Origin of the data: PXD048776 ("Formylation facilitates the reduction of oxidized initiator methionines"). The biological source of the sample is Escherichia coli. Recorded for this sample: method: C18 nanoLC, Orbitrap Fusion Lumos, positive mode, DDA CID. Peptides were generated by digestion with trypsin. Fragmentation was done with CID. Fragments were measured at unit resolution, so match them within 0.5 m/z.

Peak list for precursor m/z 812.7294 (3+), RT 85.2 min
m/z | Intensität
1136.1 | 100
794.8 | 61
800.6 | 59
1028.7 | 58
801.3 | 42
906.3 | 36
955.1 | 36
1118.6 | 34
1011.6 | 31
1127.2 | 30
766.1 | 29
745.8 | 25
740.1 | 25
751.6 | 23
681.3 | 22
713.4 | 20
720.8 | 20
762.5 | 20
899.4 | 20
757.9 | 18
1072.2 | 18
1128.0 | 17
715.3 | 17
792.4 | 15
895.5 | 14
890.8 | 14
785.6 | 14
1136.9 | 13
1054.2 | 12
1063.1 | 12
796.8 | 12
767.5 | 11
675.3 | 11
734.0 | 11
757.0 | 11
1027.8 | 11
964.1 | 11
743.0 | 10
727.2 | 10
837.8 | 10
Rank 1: VTTIIQGGTSSVTALTGSTEESQF with a sodium ion in place of a proton (+21.982 Da) (unlocalised) - 0.40
Annotation:
* 1136.1 = b23++
* 794.8 = b17++
* 1028.7 = b21++
* 906.3 = y8
* 1127.2 = b23-H2O++
* 766.1 = b16++
* 713.4 = b7
* 1072.2 = b22++
* 715.3 = b15++
* 964.1 = b20++